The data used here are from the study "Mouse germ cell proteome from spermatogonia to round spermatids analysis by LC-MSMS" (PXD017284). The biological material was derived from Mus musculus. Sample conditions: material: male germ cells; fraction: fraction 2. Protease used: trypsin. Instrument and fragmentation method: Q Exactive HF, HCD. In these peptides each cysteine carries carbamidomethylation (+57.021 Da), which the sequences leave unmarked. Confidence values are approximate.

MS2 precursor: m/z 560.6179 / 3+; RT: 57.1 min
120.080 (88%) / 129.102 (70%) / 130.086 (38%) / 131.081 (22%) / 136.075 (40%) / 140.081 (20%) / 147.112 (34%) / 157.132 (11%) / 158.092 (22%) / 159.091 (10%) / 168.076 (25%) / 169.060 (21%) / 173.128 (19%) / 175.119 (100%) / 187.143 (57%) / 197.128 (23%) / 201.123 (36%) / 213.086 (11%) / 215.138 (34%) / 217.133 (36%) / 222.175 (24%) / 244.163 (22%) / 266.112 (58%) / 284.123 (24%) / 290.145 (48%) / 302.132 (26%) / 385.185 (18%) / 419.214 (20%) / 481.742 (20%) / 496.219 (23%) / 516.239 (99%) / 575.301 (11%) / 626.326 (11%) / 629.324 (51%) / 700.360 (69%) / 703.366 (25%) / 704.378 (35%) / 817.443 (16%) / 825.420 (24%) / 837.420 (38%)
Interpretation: QGPFTLAQHALPEDR [0.99]
Modifications: none
Precursor error: -6.4 ppm
Intensity explained: 59%
Backbone bonds with an ion: 7 of 14
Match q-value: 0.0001
Protein: Pseudouridylate synthase TRUB1 (Trub1, Q8C0D0)
Organism: Mus musculus
Precursor neutral mass: 1678.832 Da
Peaks accounted for:
175.119 → y1
516.239 → y4
120.080 → immonium F
700.360 → y6
266.112 → b3-17
187.143 → int TL-28
629.324 → y5
290.145 → y2
837.420 → y7
215.138 → int TL
168.076 → b2-18
825.420 → b8-18
197.128 → int TL-18
158.092 → a2
169.060 → b2-17
419.214 → y7^2
481.742 → b9-18^2
626.326 → b6-18
575.301 → y10^2